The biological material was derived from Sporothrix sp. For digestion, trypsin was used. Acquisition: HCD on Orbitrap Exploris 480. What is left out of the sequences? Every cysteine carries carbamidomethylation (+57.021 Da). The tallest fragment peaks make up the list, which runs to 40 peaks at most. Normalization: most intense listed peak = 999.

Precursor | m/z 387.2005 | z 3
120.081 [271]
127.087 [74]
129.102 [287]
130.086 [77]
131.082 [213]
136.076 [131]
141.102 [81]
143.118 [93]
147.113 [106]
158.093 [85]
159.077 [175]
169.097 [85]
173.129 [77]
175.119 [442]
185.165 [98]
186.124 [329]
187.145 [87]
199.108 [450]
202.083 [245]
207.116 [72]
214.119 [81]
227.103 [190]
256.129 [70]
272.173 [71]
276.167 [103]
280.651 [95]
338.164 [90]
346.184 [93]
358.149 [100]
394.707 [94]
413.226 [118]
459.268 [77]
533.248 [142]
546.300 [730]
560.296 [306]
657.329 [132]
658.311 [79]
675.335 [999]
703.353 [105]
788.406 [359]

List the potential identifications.
ASNVLDFHTR, probability 0.99

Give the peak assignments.
120.081 → imm(F)
131.082 → a2
158.093 → y1-NH3
159.077 → b2
175.119 → y1
207.116 → y3 2+
276.167 → y2
280.651 → y4 2+
338.164 → y5 2+
394.707 → y6 2+
413.226 → y3
560.296 → y4
788.406 → y6